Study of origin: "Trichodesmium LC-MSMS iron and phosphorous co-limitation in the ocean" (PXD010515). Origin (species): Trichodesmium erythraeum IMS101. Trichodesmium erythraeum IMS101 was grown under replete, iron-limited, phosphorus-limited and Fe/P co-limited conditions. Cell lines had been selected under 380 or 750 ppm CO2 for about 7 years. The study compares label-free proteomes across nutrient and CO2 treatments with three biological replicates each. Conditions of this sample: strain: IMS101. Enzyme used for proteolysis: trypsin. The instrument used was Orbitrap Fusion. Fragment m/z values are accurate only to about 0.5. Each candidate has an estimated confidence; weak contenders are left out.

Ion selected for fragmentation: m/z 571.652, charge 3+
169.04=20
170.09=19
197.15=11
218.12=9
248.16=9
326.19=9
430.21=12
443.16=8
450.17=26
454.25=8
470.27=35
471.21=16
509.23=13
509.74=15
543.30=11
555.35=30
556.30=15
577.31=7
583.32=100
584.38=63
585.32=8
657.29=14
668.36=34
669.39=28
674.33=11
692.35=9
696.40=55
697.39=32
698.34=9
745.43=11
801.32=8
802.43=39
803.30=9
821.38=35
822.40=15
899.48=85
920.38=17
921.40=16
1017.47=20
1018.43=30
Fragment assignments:
248.16 y2
577.31 y5
692.35 y6
821.38 y7
920.38 y8
1017.47 y9
509.74 y9(2+)
470.27 b4
583.32 b5
696.40 b6
674.33 y6-H2O
555.35 a5
697.39 b6 M+1
822.40 y7 M+1
ID: RIEAIIPVEDSEITK (confidence 0.99)
Modified residues: none | Calculated mass: 1711.9356 Da | Taxon: Trichodesmium erythraeum | Neutral mass: 1711.934 Da